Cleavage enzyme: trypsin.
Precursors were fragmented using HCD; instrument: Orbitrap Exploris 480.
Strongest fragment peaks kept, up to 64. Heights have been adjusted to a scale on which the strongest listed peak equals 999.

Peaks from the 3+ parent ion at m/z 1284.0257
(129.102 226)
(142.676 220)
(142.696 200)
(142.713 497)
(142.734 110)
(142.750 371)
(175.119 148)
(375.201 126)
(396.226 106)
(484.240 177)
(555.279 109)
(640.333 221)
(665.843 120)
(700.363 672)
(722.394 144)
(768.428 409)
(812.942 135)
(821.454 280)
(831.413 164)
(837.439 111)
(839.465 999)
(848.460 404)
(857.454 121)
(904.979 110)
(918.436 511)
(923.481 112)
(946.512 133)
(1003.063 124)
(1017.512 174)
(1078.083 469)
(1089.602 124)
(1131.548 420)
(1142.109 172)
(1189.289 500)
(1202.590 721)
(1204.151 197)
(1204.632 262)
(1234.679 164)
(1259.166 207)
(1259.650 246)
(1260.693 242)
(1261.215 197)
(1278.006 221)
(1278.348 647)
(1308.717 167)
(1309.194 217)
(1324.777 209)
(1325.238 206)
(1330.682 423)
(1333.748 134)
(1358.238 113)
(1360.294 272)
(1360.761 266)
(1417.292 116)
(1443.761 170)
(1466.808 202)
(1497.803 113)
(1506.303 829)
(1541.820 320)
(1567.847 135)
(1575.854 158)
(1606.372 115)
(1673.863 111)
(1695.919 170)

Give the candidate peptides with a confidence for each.
VGKPEEKAPAQVVYAGAPVITATEIKANVSMPEVAER
P(correct): 0.99

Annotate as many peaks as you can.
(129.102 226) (a2)
(142.676 220) (?)
(142.696 200) (?)
(142.713 497) (?)
(142.734 110) (?)
(142.750 371) (?)
(175.119 148) (y1)
(375.201 126) (y3)
(396.226 106) (internal PAQV)
(484.240 177) (internal KPEE)
(555.279 109) (internal PEEKA)
(640.333 221) (b6)
(665.843 120) (y12++)
(700.363 672) (y6)
(722.394 144) (y13++)
(768.428 409) (b7)
(812.942 135) (b16++)
(821.454 280) (b8-H2O)
(831.413 164) (y7)
(837.439 111) (y15++)
(839.465 999) (b8)
(848.460 404) (b17++)
(857.454 121) (?)
(904.979 110) (?)
(918.436 511) (y8)
(923.481 112) (y17++)
(946.512 133) (b19++)
(1003.063 124) (b20++)
(1017.512 174) (y9)
(1078.083 469) (y20++)
(1089.602 124) (?)
(1131.548 420) (y10)
(1142.109 172) (y22++)
(1189.289 500) (y34+++)
(1202.590 721) (y11)
(1204.151 197) (b24++)
(1204.632 262) (?)
(1234.679 164) (b12)
(1259.166 207) (y24++)
(1259.650 246) (?)
(1260.693 242) (b25++)
(1261.215 197) (?)
(1278.006 221) (precursor-H2O+++)
(1278.348 647) (precursor-NH3+++)
(1308.717 167) (?)
(1309.194 217) (?)
(1324.777 209) (?)
(1325.238 206) (?)
(1330.682 423) (y12)
(1333.748 134) (b13)
(1358.238 113) (y26++)
(1360.294 272) (?)
(1360.761 266) (?)
(1417.292 116) (b28++)
(1443.761 170) (y13)
(1466.808 202) (b29++)
(1497.803 113) (y29-NH3++)
(1506.303 829) (y29++)
(1541.820 320) (y30++)
(1567.847 135) (b15)
(1575.854 158) (b31++)
(1606.372 115) (?)
(1673.863 111) (y15)
(1695.919 170) (b17)